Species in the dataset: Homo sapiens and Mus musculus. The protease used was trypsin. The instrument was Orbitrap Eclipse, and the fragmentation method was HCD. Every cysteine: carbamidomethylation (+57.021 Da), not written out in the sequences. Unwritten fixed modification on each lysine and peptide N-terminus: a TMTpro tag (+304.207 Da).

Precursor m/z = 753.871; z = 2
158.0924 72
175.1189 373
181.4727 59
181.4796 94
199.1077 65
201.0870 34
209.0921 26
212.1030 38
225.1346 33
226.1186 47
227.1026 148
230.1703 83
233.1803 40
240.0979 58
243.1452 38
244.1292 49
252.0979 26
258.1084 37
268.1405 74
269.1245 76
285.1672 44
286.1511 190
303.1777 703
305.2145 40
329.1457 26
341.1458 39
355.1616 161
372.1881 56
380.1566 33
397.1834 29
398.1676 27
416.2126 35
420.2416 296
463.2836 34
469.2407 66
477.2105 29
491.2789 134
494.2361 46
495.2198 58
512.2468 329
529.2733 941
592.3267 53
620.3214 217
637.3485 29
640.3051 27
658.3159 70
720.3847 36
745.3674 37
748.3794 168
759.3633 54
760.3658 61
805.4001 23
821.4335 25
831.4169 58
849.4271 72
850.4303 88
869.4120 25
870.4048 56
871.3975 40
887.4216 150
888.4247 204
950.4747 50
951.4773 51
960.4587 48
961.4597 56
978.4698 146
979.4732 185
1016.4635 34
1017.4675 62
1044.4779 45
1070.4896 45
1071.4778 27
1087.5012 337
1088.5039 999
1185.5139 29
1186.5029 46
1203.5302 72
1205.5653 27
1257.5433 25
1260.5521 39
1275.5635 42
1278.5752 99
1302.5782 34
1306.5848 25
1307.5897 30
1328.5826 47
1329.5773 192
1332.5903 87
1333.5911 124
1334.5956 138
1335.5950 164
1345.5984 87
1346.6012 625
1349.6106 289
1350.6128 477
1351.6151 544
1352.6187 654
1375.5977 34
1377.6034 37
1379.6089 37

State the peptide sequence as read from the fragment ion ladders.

The precursor ion at m/z 753.871 carries charge 2+, so its neutral mass is 1505.727 Da.

The y ions, taken from the C-terminus, build up from water plus a proton (19.018):
y1 175.1189: +156.1011 = R
y2 303.1777: +128.0588 = Q
y4 529.2733: +226.0956 = a mass that would fit E + P
y5 658.3159: +129.0426 = E
y6 759.3633: +101.0474 = T
y7 887.4216: +128.0583 = Q
y8 1016.4635: +129.0419 = E
y9 1087.5012: +71.0377 = A
Last y ion to MH+: 419.23 = D with the terminal +304.21

Series: b; read from: N-terminus; start: a proton (1.007):
b1 420.2416: +419.2343 = D with the terminal +304.21
b2 491.2789: +71.0373 = A
b3 620.3214: +129.0425 = E
b4 748.3794: +128.0580 = Q
b5 849.4271: +101.0477 = T
b6 978.4698: +129.0427 = E

The steps fix DAEQTE[gap 226.0956]QR, where a mass stands for residues that they leave open.

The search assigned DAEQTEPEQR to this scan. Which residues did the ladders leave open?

226.0956 Da is PE, whose residues add up to 226.095.
Peptide mass: 1505.728 Da (calculated).

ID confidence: 99%
Annotated peaks: 529.2733 is y4, 303.1777 is y2, 175.1189 is y1, 1087.5012 is y9, 512.2468 is y4-NH3, 420.2416 is b1, 620.3214 is b3, 286.1511 is y2-NH3, 748.3794 is b4, 355.1616 is internal PEQ, 887.4216 is y7, 978.4698 is b6, 491.2789 is b2, 158.0924 is y1-NH3, 849.4271 is b5, 658.3159 is y5, 831.4169 is b5-H2O, 961.4597 is b6-H2O+i, 759.3633 is y6, 592.3267 is a3, 951.4773 is a6+i, 950.4747 is a6, 960.4587 is b6-H2O, 285.1672 is y2-H2O, 305.2145 is intact tag, 720.3847 is a4, 1016.4635 is y8, 463.2836 is a2, 640.3051 is y5-H2O, 329.1457 is internal AEQ, 869.4120 is y7-H2O, 821.4335 is a5